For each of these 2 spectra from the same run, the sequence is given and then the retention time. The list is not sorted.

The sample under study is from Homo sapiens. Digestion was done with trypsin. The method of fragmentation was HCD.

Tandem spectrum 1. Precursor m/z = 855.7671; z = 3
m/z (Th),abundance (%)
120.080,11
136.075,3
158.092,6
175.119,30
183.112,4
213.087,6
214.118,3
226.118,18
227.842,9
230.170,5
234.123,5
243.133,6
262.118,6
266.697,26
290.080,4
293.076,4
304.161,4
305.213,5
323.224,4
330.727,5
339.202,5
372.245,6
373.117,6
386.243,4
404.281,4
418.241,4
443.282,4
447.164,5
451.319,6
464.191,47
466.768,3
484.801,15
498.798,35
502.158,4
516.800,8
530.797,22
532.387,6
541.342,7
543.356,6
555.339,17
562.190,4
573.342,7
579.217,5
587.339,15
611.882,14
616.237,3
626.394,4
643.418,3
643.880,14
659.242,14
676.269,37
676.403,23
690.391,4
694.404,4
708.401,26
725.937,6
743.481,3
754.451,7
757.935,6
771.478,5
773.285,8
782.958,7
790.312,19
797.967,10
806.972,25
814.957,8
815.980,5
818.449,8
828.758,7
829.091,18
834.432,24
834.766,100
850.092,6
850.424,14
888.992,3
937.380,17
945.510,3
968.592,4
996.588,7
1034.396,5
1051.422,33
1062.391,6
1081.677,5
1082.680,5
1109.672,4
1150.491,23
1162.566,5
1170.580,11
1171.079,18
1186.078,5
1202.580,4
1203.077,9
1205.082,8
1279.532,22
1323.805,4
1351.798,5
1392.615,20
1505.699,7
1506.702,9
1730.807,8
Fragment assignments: y1 (175.119) | y2 (304.161) | y3 (464.191) | y4 (579.217) | y5 (676.269) | y6 (790.312) | y7 (937.380) | y8 (1051.422) | y9 (1150.491) | y10 (1279.532) | y11 (1392.615) | y12 (1505.699) | y14 (1730.807) | b4++ (418.241) | b5++ (466.768) | b6++ (530.797) | b7++ (587.339) | b8++ (643.880) | b9++ (708.401) | b10++ (757.935) | b11++ (814.957) | b13++ (945.510) | y1-NH3 (158.092) | y3-NH3 (447.164) | y4-NH3 (562.190) | y5-NH3 (659.242) | y6-NH3 (773.285) | y8-NH3 (1034.396) | b2-NH3 (543.356) | b3-CH4SO (643.418) | b3-NH3 (690.391) | b4-CH4SO (771.478) | b4-NH3 (818.449) | b6-CH4SO (996.588) | b7-CH4SO (1109.672) | b9-CH4SO (1351.798) | a2 (532.387) | precursor-CH4SO+++ (834.432) | precursor-NH3+++ (850.092) | internal PD (213.087) | internal VN (214.118) | internal QP (226.118) | internal NF-CO (234.123) | internal LE (243.133) | internal NF (262.118) | internal C[+57.0215]E (290.080) | internal PQI (339.202) | internal PDC[+57.0215] (373.117) | internal PDC[+57.0215]E (502.158) | imm F (120.080) | intact tag (305.213) | precursor-NH3+++ 13C (850.424) | y12 13C (1506.702)
Matches:
#1 [+304.2071]-RVM[+15.9949]QPQILEVNFNPDC[+57.0215]ER (98%)
RT: 144.8 min

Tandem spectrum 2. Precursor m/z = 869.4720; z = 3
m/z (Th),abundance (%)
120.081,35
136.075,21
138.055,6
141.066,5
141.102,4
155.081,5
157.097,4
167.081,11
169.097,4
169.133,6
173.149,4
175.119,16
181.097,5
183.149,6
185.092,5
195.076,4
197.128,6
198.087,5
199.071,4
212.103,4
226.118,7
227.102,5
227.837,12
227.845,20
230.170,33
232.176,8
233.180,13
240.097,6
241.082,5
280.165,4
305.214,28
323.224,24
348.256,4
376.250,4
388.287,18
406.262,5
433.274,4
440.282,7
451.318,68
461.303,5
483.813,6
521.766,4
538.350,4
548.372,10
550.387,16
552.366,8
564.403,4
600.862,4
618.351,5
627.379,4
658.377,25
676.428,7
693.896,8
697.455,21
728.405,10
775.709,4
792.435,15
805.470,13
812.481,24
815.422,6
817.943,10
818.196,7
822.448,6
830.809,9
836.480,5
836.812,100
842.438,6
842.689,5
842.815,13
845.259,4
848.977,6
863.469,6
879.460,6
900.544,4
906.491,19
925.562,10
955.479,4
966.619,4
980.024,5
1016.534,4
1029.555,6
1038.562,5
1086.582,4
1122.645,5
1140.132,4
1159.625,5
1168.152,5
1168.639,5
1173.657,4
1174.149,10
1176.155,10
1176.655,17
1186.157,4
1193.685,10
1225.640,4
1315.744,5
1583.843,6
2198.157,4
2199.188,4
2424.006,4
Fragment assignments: y1 (451.318) | y2 (550.387) | y3 (697.455) | y4 (812.481) | y5 (925.562) | b1 (406.262) | b3 (966.619) | b3++ (483.813) | b5++ (600.862) | b6 (1315.744) | b6++ (658.377) | b7++ (693.896) | b11++ (955.479) | y7-H3PO4 (1122.645) | y8-H3PO4 (1193.685) | b8-H3PO4++ (728.405) | b9-H3PO4++ (792.435) | b10-H3PO4++ (848.977) | b11-H3PO4++ (906.491) | b12-H3PO4++ (980.024) | b13-H3PO4++ (1029.555) | precursor-H3PO4+++ (836.812) | precursor-H2O+++ (863.469) | imm F (120.081) | intact tag (305.214)
Matches:
#1 [+304.2071]-TK[+304.2071]QFSDAS[+79.9663]QLDFVK[+304.2071] (99%)
RT: 164.2 min